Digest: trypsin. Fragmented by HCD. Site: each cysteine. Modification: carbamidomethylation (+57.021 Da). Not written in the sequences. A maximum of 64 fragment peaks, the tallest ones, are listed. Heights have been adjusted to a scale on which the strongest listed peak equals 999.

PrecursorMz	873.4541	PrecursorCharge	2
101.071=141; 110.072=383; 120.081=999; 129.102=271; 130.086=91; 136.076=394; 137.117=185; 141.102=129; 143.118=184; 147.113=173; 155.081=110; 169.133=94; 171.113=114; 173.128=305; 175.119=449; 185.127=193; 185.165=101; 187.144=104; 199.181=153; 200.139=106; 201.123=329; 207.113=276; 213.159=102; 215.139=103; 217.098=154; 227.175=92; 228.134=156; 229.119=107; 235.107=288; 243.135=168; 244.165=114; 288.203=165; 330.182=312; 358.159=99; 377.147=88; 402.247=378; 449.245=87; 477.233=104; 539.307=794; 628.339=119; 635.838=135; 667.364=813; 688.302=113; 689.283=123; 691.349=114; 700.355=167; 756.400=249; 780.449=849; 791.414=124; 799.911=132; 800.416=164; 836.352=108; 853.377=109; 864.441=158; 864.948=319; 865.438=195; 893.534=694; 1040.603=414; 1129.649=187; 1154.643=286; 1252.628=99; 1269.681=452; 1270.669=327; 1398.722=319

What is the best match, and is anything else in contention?
FSLEN[Deamidated]NFLLQHNIR
Reliability: fairly high

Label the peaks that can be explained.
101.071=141 imm(Q); 110.072=383 imm(H); 120.081=999 imm(F); 129.102=271 ?; 130.086=91 ?; 136.076=394 ?; 137.117=185 ?; 141.102=129 ?; 143.118=184 ?; 147.113=173 ?; 155.081=110 ?; 169.133=94 ?; 171.113=114 ?; 173.128=305 internal-SL-CO; 175.119=449 y1; 185.127=193 ?; 185.165=101 ?; 187.144=104 ?; 199.181=153 internal-LL-CO; 200.139=106 internal-NI-CO; 201.123=329 internal-SL; 207.113=276 a2; 213.159=102 ?; 215.139=103 internal-LE-CO; 217.098=154 b2-H2O; 227.175=92 internal-LL; 228.134=156 internal-NI; 229.119=107 ?; 235.107=288 b2; 243.135=168 internal-LE; 244.165=114 ?; 288.203=165 y2; 330.182=312 b3-H2O; 358.159=99 internal-LEN[Deamidated]; 377.147=88 internal-N[Deamidated]NF; 402.247=378 y3; 449.245=87 ?; 477.233=104 b4; 539.307=794 y4; 628.339=119 ?; 635.838=135 ?; 667.364=813 y5; 688.302=113 b6-H2O; 689.283=123 b6-NH3; 691.349=114 y11-NH3++; 700.355=167 ?; 756.400=249 y12++; 780.449=849 y6; 791.414=124 y13-NH3++; 799.911=132 y13++; 800.416=164 y13++ isotope; 836.352=108 b7-NH3; 853.377=109 b7; 864.441=158 p-H2O++; 864.948=319 p-NH3++; 865.438=195 ?; 893.534=694 y7; 1040.603=414 y8; 1129.649=187 ?; 1154.643=286 y9; 1252.628=99 ?; 1269.681=452 y10; 1270.669=327 ?; 1398.722=319 y11